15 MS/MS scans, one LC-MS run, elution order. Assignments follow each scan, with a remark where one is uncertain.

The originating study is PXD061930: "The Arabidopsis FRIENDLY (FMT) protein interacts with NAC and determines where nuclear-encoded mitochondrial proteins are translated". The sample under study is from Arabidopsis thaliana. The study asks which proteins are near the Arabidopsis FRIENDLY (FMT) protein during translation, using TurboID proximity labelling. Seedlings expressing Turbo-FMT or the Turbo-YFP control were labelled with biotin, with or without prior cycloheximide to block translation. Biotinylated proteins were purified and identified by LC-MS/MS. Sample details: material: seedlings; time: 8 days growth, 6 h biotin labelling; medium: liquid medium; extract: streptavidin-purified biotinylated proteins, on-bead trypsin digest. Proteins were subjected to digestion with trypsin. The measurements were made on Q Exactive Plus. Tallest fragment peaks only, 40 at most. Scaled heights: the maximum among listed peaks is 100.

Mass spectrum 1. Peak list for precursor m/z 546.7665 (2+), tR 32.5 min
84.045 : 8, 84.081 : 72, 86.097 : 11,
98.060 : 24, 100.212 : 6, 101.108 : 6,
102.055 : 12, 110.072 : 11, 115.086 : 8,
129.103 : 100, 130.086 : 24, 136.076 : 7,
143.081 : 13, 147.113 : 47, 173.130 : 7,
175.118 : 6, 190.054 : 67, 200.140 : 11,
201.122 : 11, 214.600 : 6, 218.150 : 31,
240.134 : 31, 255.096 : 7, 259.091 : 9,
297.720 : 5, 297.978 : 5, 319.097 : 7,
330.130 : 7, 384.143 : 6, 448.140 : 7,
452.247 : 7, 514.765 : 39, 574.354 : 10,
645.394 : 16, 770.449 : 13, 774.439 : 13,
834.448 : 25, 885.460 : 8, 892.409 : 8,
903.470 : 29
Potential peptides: {"[+42.0106]-M[+15.9949]EEAKVEAK": 0.99}
Formula: C45H77N11O18S | Bonds covered: 6 of 8 | Species: Arabidopsis thaliana
Marked peaks:
147.113 y1
218.150 y2
574.354 y5
645.394 y6
774.439 y7
903.470 y8
452.247 y8(2+)
190.054 b1
319.097 b2
448.140 b3
129.103 y1-18
130.086 y1-17
200.140 y2-18
201.122 y2-17
885.460 y8-18
255.096 b2-64
384.143 b3-64
514.765 parent-64(2+)
330.130 int(EEA)
84.045 Imm-E-18
84.081 Imm-K-17
101.108 Imm-K
102.055 Imm-E

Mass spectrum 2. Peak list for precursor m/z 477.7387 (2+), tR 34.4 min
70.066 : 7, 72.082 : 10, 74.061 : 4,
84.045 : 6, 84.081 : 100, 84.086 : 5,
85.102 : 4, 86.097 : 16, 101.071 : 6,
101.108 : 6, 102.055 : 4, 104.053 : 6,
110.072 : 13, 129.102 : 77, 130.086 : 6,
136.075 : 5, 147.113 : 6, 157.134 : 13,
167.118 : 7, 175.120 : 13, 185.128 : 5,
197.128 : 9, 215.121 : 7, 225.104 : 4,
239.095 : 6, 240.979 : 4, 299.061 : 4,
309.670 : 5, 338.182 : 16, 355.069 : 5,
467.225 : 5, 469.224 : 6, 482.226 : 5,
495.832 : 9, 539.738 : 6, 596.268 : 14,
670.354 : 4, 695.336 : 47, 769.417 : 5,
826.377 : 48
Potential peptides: {"KMVEEYR": 0.99}
Formula: C41H67N11O13S | Bonds covered: 6 of 6
Marked peaks:
175.120 y1
338.182 y2
467.225 y3
596.268 y4
695.336 y5
826.377 y6
101.108 a1
469.224 parent-17(2+)
72.082 Imm-V
84.045 Imm-E-18
84.081 Imm-K-17
102.055 Imm-E
104.053 Imm-M
136.075 Imm-Y

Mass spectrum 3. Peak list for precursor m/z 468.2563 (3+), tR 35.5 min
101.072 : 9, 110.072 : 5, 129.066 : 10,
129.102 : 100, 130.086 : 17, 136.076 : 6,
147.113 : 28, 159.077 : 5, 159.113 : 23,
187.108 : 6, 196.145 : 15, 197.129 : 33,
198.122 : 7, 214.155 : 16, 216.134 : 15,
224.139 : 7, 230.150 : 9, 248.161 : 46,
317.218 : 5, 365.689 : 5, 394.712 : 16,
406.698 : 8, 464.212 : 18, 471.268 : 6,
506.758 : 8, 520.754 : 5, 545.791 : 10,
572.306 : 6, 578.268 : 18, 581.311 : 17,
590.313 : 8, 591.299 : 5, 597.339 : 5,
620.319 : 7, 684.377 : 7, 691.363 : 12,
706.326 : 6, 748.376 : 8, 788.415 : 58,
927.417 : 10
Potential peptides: {"QIASSKPTGSEGLK": 0.99}
Formula: C59H103N17O22 | Bonds covered: 7 of 13
Marked peaks:
147.113 y1
317.218 y3
159.113 y3(2+)
590.313 y6
691.363 y7
788.415 y8
394.712 y8(2+)
545.791 y11(2+)
581.311 y12(2+)
129.102 y1-18
130.086 y1-17
572.306 y6-18
224.139 b2-18
597.339 b6-18
620.319 b13-17(2+)
101.072 a1
214.155 a2
159.077 int(AS)
198.122 int(SK-18)
216.134 int(SK)
Looks chimeric with: GKREPEDDIDTK (3+), giving y2 248.161, b4 471.268, y5 591.299, y6 706.326, b8 927.417

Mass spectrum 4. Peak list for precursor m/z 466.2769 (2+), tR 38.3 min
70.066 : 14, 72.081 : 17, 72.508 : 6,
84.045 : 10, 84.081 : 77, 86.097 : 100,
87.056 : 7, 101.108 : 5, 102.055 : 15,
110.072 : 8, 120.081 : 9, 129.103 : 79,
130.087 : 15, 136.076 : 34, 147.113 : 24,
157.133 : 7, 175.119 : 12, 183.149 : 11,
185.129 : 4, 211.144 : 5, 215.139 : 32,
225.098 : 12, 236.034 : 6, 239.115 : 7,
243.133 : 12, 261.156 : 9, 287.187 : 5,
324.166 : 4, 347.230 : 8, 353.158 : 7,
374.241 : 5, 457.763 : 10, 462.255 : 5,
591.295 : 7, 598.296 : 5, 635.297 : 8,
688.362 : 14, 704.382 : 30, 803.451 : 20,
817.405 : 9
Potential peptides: {"KVIEDSLK": 0.99}
Formula: C41H74N10O14 | Bonds covered: 6 of 7
Marked peaks:
147.113 y1
347.230 y3
462.255 y4
591.295 y5
704.382 y6
803.451 y7
129.103 y1-18
130.087 y1-17
211.144 b2-17
101.108 a1
457.763 parent-17(2+)
72.081 Imm-V
84.045 Imm-E-18
84.081 Imm-K-17
86.097 Imm-L/I
102.055 Imm-E

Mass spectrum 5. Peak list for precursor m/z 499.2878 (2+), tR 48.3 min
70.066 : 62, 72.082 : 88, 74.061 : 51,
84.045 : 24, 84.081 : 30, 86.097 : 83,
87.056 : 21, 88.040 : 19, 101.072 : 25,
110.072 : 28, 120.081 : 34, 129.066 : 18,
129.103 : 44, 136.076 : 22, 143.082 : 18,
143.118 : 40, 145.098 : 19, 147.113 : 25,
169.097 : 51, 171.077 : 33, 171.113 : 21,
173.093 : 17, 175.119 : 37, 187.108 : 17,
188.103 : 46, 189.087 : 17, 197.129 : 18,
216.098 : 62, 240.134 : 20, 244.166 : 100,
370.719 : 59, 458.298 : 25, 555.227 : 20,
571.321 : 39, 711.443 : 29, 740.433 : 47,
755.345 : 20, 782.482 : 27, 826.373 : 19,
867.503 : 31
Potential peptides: {"NTATGPLVPK": 0.80, "VSAPGQPTIK": 0.15}
Marked peaks (first sequence):
147.113 y1
244.166 y2
711.443 y7
782.482 y8
216.098 b2
129.103 y1-18
87.056 a1
188.103 a2
70.066 Imm-P
72.082 Imm-V
74.061 Imm-T
84.081 Imm-K-17
86.097 Imm-L/I

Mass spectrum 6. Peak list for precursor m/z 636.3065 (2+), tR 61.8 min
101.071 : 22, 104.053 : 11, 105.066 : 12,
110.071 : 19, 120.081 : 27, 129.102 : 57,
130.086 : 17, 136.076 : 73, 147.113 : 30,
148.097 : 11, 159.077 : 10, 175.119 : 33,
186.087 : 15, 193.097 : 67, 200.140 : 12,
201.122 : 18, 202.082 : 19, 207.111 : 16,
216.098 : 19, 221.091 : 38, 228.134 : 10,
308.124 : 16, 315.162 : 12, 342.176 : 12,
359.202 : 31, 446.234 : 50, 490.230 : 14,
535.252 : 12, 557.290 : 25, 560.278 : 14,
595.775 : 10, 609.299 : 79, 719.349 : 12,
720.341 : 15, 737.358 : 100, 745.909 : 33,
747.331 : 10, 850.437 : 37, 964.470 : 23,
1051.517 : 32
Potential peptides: {"GYSNIQYSPSR": 0.99}
Formula: C55H82N16O19 | Bonds covered: 8 of 10 | Species: Arabidopsis thaliana
Marked peaks:
175.119 y1
359.202 y3
446.234 y4
609.299 y5
737.358 y6
850.437 y7
964.470 y8
1051.517 y9
221.091 b2
308.124 b3
535.252 b5
342.176 y3-17
719.349 y6-18
720.341 y6-17
193.097 a2
200.140 int(NI-28)
202.082 int(SN)
228.134 int(NI)
101.071 Imm-Q
136.076 Imm-Y

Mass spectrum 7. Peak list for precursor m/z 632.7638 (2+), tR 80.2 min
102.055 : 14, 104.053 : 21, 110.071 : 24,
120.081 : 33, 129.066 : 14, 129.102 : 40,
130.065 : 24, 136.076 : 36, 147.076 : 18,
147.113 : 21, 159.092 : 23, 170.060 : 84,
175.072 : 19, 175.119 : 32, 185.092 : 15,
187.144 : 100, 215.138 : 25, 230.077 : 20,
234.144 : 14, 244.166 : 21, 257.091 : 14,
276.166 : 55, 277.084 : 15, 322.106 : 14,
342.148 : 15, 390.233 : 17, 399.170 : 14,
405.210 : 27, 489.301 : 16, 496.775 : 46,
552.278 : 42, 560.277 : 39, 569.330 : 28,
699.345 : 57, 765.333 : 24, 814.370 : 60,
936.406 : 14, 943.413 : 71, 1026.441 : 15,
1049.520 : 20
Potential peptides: {"SSM[+15.9949]EDFFETR": 0.99}
Formula: C53H77N13O21S | Bonds covered: 8 of 9
Marked peaks:
175.119 y1
276.166 y2
405.210 y3
552.278 y4
699.345 y5
814.370 y6
943.413 y7
175.072 b2
322.106 b3
399.170 y6-17(2+)
147.076 a2
102.055 Imm-E
104.053 Imm-M
120.081 Imm-F

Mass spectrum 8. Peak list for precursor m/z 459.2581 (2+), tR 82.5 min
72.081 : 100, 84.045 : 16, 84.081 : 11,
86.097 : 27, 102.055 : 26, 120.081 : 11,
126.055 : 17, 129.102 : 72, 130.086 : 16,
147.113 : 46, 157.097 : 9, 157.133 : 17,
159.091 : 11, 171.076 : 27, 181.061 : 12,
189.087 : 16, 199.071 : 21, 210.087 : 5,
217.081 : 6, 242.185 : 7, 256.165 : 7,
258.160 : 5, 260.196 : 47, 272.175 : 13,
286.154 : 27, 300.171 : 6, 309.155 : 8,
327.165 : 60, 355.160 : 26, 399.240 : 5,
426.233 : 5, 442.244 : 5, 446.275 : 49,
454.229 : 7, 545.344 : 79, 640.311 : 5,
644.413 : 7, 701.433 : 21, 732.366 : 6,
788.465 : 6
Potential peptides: {"ESGVVWLK": 0.99}
Formula: C43H68N10O12 | Bonds covered: 7 of 7
Marked peaks:
147.113 y1
260.196 y2
446.275 y3
545.344 y4
644.413 y5
701.433 y6
788.465 y7
217.081 b2
129.102 y1-18
130.086 y1-17
242.185 y2-18
199.071 b2-18
355.160 b4-18
454.229 b5-18
640.311 b6-18
102.055 a1
189.087 a2
157.097 int(GV)
256.165 int(GVV)
258.160 int(VW-28)
272.175 int(WL-28)
286.154 int(VW)
300.171 int(WL)
399.240 int(VWL)
442.244 int(GVVW)
72.081 Imm-V
84.045 Imm-E-18
84.081 Imm-K-17
86.097 Imm-L/I
159.091 Imm-W

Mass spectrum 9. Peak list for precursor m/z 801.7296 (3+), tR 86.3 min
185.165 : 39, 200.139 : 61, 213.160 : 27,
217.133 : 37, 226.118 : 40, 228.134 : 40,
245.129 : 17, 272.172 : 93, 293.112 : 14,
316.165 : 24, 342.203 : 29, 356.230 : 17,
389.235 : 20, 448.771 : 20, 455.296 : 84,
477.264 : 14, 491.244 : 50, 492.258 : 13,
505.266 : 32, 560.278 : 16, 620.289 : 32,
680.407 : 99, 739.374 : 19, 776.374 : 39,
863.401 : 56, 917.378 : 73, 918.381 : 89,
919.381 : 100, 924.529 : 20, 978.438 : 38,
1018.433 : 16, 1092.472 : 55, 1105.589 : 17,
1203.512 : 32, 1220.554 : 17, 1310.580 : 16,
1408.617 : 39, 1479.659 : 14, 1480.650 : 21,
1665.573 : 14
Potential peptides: {"NLKVPQPFASTQNDSGVENTEK": 0.99}
Formula: C102H163N29O38 | Bonds covered: 14 of 21
Marked peaks:
491.244 y4
620.289 y5
776.374 y7
863.401 y8
978.438 y9
1092.472 y10
1220.554 y11
1408.617 y13
1479.659 y14
228.134 b2
356.230 b3
455.296 b4
680.407 b6
389.235 b7(2+)
924.529 b8
1203.512 y11-17
200.139 a2
217.133 int(PF-28)
226.118 int(PQ)
245.129 int(PF)
316.165 int(PFA)
1480.650 y14 isotope

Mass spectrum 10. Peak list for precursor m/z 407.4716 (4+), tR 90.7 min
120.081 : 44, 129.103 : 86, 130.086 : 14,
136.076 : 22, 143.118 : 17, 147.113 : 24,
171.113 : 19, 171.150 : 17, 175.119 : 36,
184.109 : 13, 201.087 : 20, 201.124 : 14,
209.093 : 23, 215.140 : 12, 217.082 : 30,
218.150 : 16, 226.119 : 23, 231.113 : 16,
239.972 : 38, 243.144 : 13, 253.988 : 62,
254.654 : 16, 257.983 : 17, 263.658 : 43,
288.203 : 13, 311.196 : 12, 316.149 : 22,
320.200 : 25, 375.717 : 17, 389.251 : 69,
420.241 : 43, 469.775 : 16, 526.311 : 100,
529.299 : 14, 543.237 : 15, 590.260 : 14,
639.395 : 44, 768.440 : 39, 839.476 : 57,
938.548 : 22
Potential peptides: {"MNKSEVVAEIHTLR": 0.99}
Formula: C69H119N21O22S | Bonds covered: 10 of 13
Marked peaks:
175.119 y1
288.203 y2
389.251 y3
526.311 y4
263.658 y4(2+)
639.395 y5
320.200 y5(2+)
768.440 y6
839.476 y7
420.241 y7(2+)
938.548 y8
469.775 y8(2+)
231.113 b4(2+)
590.260 b5
254.654 y4-18(2+)
311.196 y5-18(2+)
375.717 y6-18(2+)
143.118 int(VA-28)
171.113 int(VA)
201.087 int(AE)
215.140 int(TL)
217.082 int(SE)
243.144 int(NK)
316.149 int(SEV)

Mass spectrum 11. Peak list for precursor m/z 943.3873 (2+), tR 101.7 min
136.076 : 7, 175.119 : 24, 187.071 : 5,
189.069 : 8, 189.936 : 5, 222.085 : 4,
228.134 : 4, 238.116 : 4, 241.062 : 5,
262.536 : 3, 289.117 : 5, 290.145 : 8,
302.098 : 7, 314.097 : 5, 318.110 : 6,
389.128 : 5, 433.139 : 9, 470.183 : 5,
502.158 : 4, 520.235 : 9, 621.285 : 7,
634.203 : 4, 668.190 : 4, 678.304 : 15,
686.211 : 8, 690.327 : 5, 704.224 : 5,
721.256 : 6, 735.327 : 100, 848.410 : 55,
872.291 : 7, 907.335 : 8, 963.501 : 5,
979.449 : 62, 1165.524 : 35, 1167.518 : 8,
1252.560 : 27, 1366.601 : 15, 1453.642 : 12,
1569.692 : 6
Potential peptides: {"MGEDSNSWMLGGTTEDR": 0.99}
Formula: C75H116N22O31S2 | Bonds covered: 14 of 16
Marked peaks:
175.119 y1
290.145 y2
520.235 y4
621.285 y5
678.304 y6
735.327 y7
848.410 y8
979.449 y9
1165.524 y10
1252.560 y11
1366.601 y12
1453.642 y13
189.069 b2
318.110 b3
433.139 b4
907.335 b8
502.158 b5-18
704.224 b7-17
187.071 int(GE)
228.134 int(LGG)
302.098 int(GED)
389.128 int(GEDS)

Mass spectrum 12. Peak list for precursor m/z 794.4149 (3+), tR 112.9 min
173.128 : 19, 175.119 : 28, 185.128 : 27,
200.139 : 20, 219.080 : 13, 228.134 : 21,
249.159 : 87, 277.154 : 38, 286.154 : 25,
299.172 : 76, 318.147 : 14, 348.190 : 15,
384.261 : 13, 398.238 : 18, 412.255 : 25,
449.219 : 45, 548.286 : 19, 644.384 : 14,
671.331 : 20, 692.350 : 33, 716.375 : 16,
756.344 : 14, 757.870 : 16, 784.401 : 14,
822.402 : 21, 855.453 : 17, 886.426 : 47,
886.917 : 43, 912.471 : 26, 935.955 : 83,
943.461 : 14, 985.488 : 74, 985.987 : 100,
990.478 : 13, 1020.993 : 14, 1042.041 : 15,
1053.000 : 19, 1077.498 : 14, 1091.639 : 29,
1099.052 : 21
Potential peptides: {"IANIVVEQMGGPVENADEALRR": 0.90}
Formula: C100H169N31O34S | Bonds covered: 9 of 21
Marked peaks:
175.119 y1
644.384 y5
692.350 y13(2+)
757.870 y14(2+)
886.426 y16(2+)
935.955 y17(2+)
985.488 y18(2+)
1042.041 y19(2+)
1099.052 y20(2+)
185.128 b2
299.172 b3
412.255 b4
384.261 a4
398.238 int(ANIV)
985.987 y18(2+) isotope

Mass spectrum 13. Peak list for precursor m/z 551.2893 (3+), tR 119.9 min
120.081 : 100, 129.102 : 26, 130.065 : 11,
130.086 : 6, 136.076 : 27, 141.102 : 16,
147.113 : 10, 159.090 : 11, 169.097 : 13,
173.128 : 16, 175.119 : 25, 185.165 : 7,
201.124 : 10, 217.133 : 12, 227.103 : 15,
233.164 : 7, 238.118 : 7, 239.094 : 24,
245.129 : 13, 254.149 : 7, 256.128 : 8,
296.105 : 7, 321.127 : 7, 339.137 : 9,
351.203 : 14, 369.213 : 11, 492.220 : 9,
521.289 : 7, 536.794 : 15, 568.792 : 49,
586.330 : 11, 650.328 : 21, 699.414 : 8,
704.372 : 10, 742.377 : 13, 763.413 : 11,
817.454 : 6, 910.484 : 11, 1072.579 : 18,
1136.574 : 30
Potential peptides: {"FPASLPEFLEM[+15.9949]AKR": 0.99}
Formula: C76H118N18O21S | Bonds covered: 7 of 13
Marked peaks:
175.119 y1
521.289 y4
650.328 y5
763.413 y6
910.484 y7
1136.574 y9
568.792 y9(2+)
704.372 y12(2+)
245.129 b2
742.377 b7
586.330 y5-64
699.414 y6-64
1072.579 y9-64
536.794 y9-64(2+)
217.133 a2
141.102 int(PA-28)
169.097 int(PA)
173.128 int(SL-28)
201.124 int(SL)
227.103 int(PE)
238.118 int(PAS-18)
256.128 int(PAS)
369.213 int(PASL)
120.081 Imm-F

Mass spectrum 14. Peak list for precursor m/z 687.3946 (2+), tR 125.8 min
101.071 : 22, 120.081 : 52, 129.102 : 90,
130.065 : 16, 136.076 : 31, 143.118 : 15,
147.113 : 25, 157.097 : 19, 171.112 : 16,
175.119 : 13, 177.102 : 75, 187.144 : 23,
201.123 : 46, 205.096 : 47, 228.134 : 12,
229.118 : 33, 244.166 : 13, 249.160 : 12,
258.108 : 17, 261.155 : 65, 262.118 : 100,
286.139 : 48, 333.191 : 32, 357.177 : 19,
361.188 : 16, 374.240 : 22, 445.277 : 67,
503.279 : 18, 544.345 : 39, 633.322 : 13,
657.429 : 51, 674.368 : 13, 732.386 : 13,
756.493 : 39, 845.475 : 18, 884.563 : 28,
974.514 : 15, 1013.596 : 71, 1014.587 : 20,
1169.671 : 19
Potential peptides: {"GFGVEQVIVAINK": 0.99}
Formula: C63H104N16O18 | Bonds covered: 11 of 12
Marked peaks:
147.113 y1
261.155 y2
374.240 y3
445.277 y4
544.345 y5
657.429 y6
756.493 y7
884.563 y8
1013.596 y9
205.096 b2
262.118 b3
361.188 b4
129.102 y1-18
177.102 a2
333.191 a4
143.118 int(VA-28)
157.097 int(GV)
171.112 int(VA)
201.123 int(VE-28)
228.134 int(QV)
229.118 int(VE)
258.108 int(EQ)
286.139 int(GVE)
357.177 int(VEQ)
101.071 Imm-Q
120.081 Imm-F

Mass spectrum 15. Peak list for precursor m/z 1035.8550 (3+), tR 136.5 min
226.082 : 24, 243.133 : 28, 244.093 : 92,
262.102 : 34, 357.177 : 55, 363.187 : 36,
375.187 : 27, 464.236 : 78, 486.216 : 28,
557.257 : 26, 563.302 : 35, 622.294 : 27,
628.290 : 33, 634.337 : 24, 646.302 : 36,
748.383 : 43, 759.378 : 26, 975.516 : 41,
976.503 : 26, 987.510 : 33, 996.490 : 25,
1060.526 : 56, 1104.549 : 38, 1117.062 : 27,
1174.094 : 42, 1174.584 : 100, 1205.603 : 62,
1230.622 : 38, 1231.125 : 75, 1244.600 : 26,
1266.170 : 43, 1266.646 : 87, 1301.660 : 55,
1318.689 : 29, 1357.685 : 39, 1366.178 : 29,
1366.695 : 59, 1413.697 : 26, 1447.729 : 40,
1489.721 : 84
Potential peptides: {"SSSLEAALNIATENEKELTENLNAVTSEK": 0.99}
Formula: C129H217N35O53 | Bonds covered: 17 of 28
Marked peaks:
363.187 y3
464.236 y4
563.302 y5
634.337 y6
748.383 y7
975.516 y9
1104.549 y10
1205.603 y11
1318.689 y12
1447.729 y13
1060.526 y19(2+)
1117.062 y20(2+)
1174.094 y21(2+)
1230.622 y22(2+)
1301.660 y24(2+)
1366.178 y25(2+)
262.102 b3
375.187 b4
646.302 b7
759.378 b8
1357.685 y25-17(2+)
1413.697 y26-18(2+)
244.093 b3-18
357.177 b4-18
486.216 b5-18
557.257 b6-18
628.290 b7-18
243.133 int(LE)
1231.125 y22(2+) isotope